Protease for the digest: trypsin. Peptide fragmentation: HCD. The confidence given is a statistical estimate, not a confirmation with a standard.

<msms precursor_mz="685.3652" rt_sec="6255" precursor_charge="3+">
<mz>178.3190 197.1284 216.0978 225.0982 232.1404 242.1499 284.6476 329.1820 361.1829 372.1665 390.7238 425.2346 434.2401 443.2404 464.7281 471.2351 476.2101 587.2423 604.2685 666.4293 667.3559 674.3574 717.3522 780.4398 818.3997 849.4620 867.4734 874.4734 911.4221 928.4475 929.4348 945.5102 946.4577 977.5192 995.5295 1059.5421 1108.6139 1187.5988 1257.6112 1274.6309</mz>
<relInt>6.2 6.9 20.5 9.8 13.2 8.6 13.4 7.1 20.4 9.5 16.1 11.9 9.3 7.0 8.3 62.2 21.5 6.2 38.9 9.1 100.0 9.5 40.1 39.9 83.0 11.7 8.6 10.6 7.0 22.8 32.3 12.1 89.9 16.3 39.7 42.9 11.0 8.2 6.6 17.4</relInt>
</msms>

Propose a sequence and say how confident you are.
HSFVPVISQIQTLQDEGR
Certainty: fairly high, 90%

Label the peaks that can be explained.
197.1284  internal VP
216.0978  internal SQ
225.0982  b2
232.1404  y2
242.1499  internal QI
284.6476  b5 2+
329.1820  internal ISQ
361.1829  y3
372.1665  b3
390.7238  b7 2+
425.2346  b8-H2O 2+
434.2401  b8 2+
443.2404  a4
464.7281  y8-H2O 2+
471.2351  b4
476.2101  y4
587.2423  y5-NH3
604.2685  y5
667.3559  b6
717.3522  y6
780.4398  b7
818.3997  y7
849.4620  b8-H2O
867.4734  b8
928.4475  y8-H2O
929.4348  y8-NH3
946.4577  y8
977.5192  b9-H2O
995.5295  b9
1059.5421  y9
1108.6139  b10
1187.5988  y10
1257.6112  y11-NH3
1274.6309  y11

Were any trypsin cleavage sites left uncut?
No, none.

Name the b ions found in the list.
b2, b3, b4, b5, b6, b7, b8, b9 and b10.

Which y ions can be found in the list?
y2, y3, y4, y5, y6, y7, y8, y9, y10 and y11.

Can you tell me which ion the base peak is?
The signal at m/z 667.3559 is annotated b6: the first 6 residues (HSFVPV), charge 1+.